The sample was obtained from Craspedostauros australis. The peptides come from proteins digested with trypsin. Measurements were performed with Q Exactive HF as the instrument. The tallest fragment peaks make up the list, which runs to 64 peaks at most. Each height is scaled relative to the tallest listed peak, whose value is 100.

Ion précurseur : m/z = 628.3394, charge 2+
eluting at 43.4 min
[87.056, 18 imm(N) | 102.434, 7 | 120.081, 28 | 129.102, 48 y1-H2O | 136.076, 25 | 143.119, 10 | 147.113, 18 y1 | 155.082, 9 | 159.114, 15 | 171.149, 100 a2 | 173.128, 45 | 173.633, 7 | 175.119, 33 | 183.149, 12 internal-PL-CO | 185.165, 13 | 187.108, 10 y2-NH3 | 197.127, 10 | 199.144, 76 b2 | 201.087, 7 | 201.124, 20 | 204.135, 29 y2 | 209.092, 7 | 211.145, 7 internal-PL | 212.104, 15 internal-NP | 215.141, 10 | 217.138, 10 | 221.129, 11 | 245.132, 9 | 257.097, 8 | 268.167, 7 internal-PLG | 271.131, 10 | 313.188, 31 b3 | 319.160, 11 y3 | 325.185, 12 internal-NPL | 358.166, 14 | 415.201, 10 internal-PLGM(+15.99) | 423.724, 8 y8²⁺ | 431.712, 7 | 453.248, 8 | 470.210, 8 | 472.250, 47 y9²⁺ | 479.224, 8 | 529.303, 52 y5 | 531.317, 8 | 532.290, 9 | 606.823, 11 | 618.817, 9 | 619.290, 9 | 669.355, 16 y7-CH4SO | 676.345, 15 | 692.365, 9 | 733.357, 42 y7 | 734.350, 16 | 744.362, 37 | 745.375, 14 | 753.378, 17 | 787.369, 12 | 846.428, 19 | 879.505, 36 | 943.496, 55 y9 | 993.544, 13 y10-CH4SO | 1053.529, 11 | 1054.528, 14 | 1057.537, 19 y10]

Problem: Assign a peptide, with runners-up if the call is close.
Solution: VVNPLGM(+15.99)PIDGK
ID confidence: 99%
Not ruled out: nothing close

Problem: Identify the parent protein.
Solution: ATP synthase subunit alpha (CAUS1442_LOCUS11707, A0A7R9X0Q5), residues 117 to 128.